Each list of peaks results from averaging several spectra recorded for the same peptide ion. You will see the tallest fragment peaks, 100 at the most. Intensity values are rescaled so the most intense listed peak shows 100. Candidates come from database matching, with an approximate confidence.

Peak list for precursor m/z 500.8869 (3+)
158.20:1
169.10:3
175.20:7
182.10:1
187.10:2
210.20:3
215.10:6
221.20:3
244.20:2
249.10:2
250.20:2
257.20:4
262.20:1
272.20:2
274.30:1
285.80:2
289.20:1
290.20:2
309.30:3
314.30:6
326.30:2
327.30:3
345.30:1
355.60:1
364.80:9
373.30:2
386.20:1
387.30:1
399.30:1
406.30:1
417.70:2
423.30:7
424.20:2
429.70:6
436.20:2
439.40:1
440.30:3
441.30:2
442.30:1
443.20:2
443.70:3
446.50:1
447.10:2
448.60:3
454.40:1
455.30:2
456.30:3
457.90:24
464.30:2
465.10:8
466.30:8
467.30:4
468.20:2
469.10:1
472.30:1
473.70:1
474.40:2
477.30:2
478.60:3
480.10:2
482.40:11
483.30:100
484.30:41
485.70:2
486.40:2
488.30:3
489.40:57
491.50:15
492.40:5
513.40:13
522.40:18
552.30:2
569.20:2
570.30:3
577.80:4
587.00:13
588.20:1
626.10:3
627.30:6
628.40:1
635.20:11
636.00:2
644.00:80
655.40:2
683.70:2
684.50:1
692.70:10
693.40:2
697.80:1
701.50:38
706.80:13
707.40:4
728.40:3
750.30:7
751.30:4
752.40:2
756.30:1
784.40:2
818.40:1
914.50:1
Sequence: VDNEEWTGGGGHSR, confident
Modified residues: none
Molecular formula: C61H89N21O24
Share of listed intensity explained: 37%
Bond coverage: 10 of 13
Stretches of unproven order: G11-S13
Interpreted peaks: {"644.00": "y12^2", "701.50": "y13^2", "457.90": "y9^2", "522.40": "y10^2", "587.00": "y11^2", "513.40": "y5", "635.20": "y12-18^2 or y12-17^2", "692.70": "y13-18^2 or y13-17^2", "364.80": "y8^2", "175.20": "y1", "627.30": "y7", "314.30": "y7^2", "215.10": "b2", "728.40": "y8", "456.30": "y4", "628.40": "y7+i"}

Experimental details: The sample analysed here came from Rattus norvegicus. MS/MS fragmentation: CID. Fragment m/z values are accurate only to about 0.5.